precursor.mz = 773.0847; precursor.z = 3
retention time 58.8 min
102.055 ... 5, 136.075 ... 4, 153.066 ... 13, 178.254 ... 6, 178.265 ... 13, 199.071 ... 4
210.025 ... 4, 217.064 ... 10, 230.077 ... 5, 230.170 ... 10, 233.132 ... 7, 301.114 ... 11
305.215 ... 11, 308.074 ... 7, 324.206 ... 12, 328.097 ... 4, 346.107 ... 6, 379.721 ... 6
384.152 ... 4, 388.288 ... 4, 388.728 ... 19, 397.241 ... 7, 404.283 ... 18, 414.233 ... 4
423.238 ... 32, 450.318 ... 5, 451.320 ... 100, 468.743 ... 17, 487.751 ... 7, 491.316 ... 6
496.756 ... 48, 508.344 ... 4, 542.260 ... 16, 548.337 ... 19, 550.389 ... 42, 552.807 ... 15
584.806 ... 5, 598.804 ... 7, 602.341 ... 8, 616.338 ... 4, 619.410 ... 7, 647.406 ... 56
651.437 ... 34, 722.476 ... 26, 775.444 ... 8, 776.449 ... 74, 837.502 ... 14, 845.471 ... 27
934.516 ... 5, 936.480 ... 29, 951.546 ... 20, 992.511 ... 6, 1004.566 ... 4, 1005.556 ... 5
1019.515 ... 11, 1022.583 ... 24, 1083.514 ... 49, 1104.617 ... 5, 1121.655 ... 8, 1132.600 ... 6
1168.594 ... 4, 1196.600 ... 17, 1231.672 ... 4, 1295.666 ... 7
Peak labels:
- 451.320: y1
- 550.389: y2
- 651.437: y3
- 722.476: y4
- 837.502: y5
- 951.546: y6
- 1022.583: y7
- 1121.655: y8
- 404.283: b1
- 491.316: b2
- 548.337: b3
- 647.406: b4
- 776.449: b5
- 936.480: b6
- 1083.514: b7
- 1196.600: b8
- 1295.666: b9
- 934.516: y6-17
- 1004.566: y7-18
- 1005.556: y7-17
- 1104.617: y8-17
- 1019.515: b7-64
- 1132.600: b8-64
- 1231.672: b9-64
- 619.410: a4
- 230.077: internal ND
- 301.114: internal AND
- 308.074: internal C[Carbamidomethyl]M[Oxidation]
- 102.055: imm(E)
- 305.215: tag ion
Candidates, best first:
- [TMTpro]-VSGVEC[Carbamidomethyl]M[Oxidation]IVANDATVK[TMTpro]: 0.99
Mods: a TMTpro tag on the N-terminus, carbamidomethylation on C6, oxidation on M7 and a TMTpro tag on K16 | Monoisotopic mass: 2316.2314 Da | Mass error: +0.4 ppm | Matched intensity: 64% | From protein: Methylcrotonoyl-CoA carboxylase beta chain, mitochondrial (Mccc2, Q3ULD5) | Residues: 126-141 | Protein's organism: Mus musculus | Stretches of unproven order: none

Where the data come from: Sample from Mus musculus. The digestion used trypsin. The peptide ions were fragmented by HCD; the mass spectrometer was Orbitrap Fusion Lumos.